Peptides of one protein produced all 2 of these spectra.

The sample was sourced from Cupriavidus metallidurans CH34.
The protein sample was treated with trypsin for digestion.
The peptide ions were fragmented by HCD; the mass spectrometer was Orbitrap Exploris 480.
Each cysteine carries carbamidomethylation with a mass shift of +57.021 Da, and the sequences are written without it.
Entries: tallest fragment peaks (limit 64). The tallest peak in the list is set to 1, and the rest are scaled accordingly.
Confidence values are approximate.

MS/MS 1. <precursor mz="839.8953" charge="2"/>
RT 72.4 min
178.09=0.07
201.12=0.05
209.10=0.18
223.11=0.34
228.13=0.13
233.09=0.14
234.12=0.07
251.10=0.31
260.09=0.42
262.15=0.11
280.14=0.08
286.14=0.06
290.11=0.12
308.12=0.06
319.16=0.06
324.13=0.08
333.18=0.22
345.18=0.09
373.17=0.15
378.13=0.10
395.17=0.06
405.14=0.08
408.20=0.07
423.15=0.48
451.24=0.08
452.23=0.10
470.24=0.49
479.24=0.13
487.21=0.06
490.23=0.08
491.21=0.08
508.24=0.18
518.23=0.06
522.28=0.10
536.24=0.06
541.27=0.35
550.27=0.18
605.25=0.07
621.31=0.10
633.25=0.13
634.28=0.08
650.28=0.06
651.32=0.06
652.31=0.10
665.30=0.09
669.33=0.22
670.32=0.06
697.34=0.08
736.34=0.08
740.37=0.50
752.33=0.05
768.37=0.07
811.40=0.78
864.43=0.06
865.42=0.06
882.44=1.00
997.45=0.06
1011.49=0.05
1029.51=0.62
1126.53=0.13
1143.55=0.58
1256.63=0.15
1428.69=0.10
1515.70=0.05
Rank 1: YSGDLNFAAAQAHADK (0.99)
Annotated peaks: 209.10 [int(AH)]; 223.11 [a_2]; 228.13 [int(LN)]; 233.09 [b_2-H2O]; 251.10 [b_2]; 260.09 [int(SGD)]; 280.14 [int(AHA)]; 286.14 [int(GDL)]; 290.11 [b_3-H2O]; 308.12 [b_3]; 324.13 [int(HAD)]; 333.18 [y_3]; 373.17 [int(SGDL)]; 395.17 [int(AHAD)]; 405.14 [b_4-H2O]; 423.15 [b_4]; 452.23 [y_4-H2O]; 470.24 [y_4]; 490.23 [int(DLNF)]; 508.24 [a_5]; 518.23 [b_5-H2O]; 536.24 [b_5]; 541.27 [y_5]; 633.25 [b_6-NH3]; 650.28 [b_6]; 651.32 [y_6-H2O]; 652.31 [y_6-NH3]; 665.30 [b_13-NH3(2+)]; 669.33 [y_6]; 740.37 [y_7]; 811.40 [y_8]; 864.43 [y_9-H2O]; 865.42 [y_9-NH3]; 882.44 [y_9]; 1011.49 [y_10-H2O]; 1029.51 [y_10]; 1126.53 [y_11-NH3]; 1143.55 [y_11]; 1256.63 [y_12]; 1428.69 [y_14]; 1515.70 [y_15]

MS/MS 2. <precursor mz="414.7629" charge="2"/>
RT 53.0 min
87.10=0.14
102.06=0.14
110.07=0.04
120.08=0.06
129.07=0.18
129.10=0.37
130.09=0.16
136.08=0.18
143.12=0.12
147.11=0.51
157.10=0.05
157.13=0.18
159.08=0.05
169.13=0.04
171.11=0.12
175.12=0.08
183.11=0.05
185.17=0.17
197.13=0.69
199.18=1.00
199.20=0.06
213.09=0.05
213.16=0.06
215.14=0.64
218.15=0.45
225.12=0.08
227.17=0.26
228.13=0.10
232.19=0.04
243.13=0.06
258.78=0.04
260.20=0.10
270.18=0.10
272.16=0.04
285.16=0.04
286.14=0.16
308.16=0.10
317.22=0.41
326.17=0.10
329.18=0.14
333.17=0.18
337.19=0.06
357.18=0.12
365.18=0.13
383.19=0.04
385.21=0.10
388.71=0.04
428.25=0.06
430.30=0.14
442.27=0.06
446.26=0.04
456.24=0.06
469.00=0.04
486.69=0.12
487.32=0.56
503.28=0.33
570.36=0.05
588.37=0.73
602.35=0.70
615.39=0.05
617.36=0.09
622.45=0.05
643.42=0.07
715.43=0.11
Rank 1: IIVGLDAK (0.99)
Annotated peaks: 129.10 [y_1-H2O]; 130.09 [y_1-NH3]; 147.11 [y_1]; 199.18 [a_2]; 218.15 [y_2]; 227.17 [b_2]; 270.18 [int(IVG)]; 286.14 [int(GLD)]; 333.17 [y_3]; 357.18 [int(GLDA)]; 385.21 [int(VGLD)]; 428.25 [y_4-H2O]; 446.26 [y_4]; 503.28 [y_5]; 602.35 [y_6]; 715.43 [y_7]

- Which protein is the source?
  1-(5-phosphoribosyl)-5-[(5-phosphoribosylamino)methylideneamino] imidazole-4-carboxamide isomerase (hisA, Q1LIB1).

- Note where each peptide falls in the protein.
  IIVGLDAK (126-133), YSGDLNFAAAQAHADK (228-243).

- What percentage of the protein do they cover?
  24 of its 247 residues (10%).